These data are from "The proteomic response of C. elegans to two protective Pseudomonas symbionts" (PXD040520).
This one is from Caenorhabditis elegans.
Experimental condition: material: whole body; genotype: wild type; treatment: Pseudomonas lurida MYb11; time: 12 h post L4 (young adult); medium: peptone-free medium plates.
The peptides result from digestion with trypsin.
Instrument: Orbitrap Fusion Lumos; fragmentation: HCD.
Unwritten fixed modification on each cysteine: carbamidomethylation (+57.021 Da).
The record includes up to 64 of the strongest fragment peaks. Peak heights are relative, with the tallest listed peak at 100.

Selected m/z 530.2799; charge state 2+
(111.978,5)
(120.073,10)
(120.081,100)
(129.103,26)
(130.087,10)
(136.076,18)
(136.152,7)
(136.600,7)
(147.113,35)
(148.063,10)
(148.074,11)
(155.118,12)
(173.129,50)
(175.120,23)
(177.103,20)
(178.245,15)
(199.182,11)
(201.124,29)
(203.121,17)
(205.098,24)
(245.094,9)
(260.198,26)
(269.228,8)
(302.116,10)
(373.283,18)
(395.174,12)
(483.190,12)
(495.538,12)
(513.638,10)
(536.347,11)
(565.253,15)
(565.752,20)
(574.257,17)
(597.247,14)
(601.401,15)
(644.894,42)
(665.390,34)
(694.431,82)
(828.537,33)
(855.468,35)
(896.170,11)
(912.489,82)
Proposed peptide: FGW(kyn)EYLLK
Assignment confidence: probable, 90%
PTMs: oxidation to kynurenine on W3; Elemental formula: C53H74N10O13; Precursor mass error: +1.5 ppm; Intensity explained: 48%; Bond coverage: 7 of 7; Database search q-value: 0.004; Protein match: Succinate dehydrogenase cytochrome b560 subunit, mitochondrial (mev-1, P41956); Species: Caenorhabditis elegans
Peak labels:
(111.978,5) = none
(120.073,10) = none
(120.081,100) = immonium F
(129.103,26) = y1-H2O+
(130.087,10) = y1-NH3+
(136.076,18) = immonium Y
(136.152,7) = none
(136.600,7) = none
(147.113,35) = y1+
(148.063,10) = none
(148.074,11) = none
(155.118,12) = none
(173.129,50) = none
(175.120,23) = none
(177.103,20) = a2+
(178.245,15) = none
(199.182,11) = none
(201.124,29) = none
(203.121,17) = none
(205.098,24) = b2+
(245.094,9) = none
(260.198,26) = y2+
(269.228,8) = none
(302.116,10) = none
(373.283,18) = y3+
(395.174,12) = b3+
(483.190,12) = internal W(kyn)EY
(495.538,12) = none
(513.638,10) = none
(536.347,11) = y4+
(565.253,15) = none
(565.752,20) = none
(574.257,17) = none
(597.247,14) = none
(601.401,15) = none
(644.894,42) = none
(665.390,34) = y5+
(694.431,82) = none
(828.537,33) = none
(855.468,35) = y6+
(896.170,11) = none
(912.489,82) = y7+